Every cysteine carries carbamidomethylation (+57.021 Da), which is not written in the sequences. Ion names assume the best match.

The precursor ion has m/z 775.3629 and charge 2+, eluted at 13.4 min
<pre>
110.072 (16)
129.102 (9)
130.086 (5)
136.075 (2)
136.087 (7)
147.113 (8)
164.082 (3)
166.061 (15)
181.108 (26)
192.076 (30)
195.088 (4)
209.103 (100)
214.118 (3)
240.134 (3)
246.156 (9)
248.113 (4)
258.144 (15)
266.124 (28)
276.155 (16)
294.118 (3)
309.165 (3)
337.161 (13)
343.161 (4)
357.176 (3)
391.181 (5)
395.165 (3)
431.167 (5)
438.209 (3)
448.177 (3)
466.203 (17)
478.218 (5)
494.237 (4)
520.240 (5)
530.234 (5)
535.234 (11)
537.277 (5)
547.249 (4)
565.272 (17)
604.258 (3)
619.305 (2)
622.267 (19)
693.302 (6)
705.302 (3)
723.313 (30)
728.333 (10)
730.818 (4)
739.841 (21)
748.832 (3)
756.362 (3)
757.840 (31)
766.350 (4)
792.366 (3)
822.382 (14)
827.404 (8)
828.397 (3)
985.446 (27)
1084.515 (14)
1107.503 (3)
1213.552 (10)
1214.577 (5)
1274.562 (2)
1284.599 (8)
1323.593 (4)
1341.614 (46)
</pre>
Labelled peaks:
- y(1), 147.11
- y(2), 276.16
- y(3), 391.18
- y(4), 478.22
- y(5), 535.23
- y(6), 622.27
- y(7), 723.31
- y(8), 822.38
- y(9), 985.45
- y(10), 1084.52
- y(11), 1213.55
- y(12), 1284.60
- y(13), 1341.61
- y(14)(2+), 739.84
- b(2), 209.10
- b(3), 266.12
- b(4), 337.16
- b(5), 466.20
- b(6), 565.27
- b(7), 728.33
- b(8), 827.40
- b(13), 1274.56
- y(1)-H2O, 129.10
- y(1)-NH3, 130.09
- y(2)-H2O, 258.14
- y(6)-H2O, 604.26
- y(7)-H2O, 705.30
- y(13)-H2O, 1323.59
- b(3)-H2O, 248.11
- b(14)-H2O(2+), 693.30
- a(2), 181.11
- a(4), 309.17
- a(5), 438.21
- a(6), 537.28
- precursor-H2O(2+), 766.35
- internal HG, 195.09
- internal GAEV, 357.18
- internal HGAE, 395.17
- Imm-H, 110.07
- Imm-Y, 136.08
Proposed peptide: AHGAEVYVTSGSDEK (confidence 99%)
Modifications: none | Formula: C65H100N18O26 | Explained intensity: 77% | Bond coverage: 14 of 14 | Order taken from the database: none

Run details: The proteins had been digested by trypsin. Spectra from Q Exactive, fragmentation method HCD.